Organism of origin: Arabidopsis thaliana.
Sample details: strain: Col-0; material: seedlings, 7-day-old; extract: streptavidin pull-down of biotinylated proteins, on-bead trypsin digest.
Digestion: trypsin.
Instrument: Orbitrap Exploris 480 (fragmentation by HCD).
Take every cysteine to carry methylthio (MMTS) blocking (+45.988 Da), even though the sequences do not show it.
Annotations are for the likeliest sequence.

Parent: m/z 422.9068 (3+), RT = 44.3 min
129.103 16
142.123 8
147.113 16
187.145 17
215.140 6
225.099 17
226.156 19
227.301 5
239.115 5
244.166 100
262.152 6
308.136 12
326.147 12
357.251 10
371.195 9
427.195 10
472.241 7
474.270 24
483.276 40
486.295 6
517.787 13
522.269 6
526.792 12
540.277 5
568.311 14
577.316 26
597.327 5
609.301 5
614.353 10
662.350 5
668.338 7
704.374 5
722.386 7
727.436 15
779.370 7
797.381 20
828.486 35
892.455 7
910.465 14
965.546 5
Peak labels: {"147.113": "y(1) +K", "244.166": "y(2) +P", "357.251": "y(3) +L", "486.295": "y(4) +E", "614.353": "y(5) +Q", "727.436": "y(6) +L", "828.486": "y(7) +T", "965.546": "y(8) +H", "483.276": "y(8)++", "526.792": "y(9)++ +S", "577.316": "y(10)++ +T", "215.140": "b(2) +IT", "540.277": "b(5) +SHT", "910.465": "b(8) +LQE", "129.103": "y(1)-H2O", "226.156": "y(2)-H2O", "597.327": "y(5)-NH3", "474.270": "y(8)-H2O++", "517.787": "y(9)-H2O++", "568.311": "y(10)-H2O++", "522.269": "b(5)-H2O", "892.455": "b(8)-H2O", "187.145": "a(2)", "225.099": "int SH", "239.115": "int HT", "308.136": "int TSH-H2O", "326.147": "int TSH", "371.195": "int LQE", "427.195": "int TSHT", "472.241": "int TLQE"}
Peptide call: ITSHTLQELPK (99%)
Mods: none
Elemental formula: C56H95N15O18
Precursor error: +0.5 ppm
Backbone bonds with an ion: 10 of 10
Protein: ERBB-3 BINDING PROTEIN 1 (EBP1, Q96327)
Measured neutral mass: 1265.699 Da
Order not fixed by the main ion series: none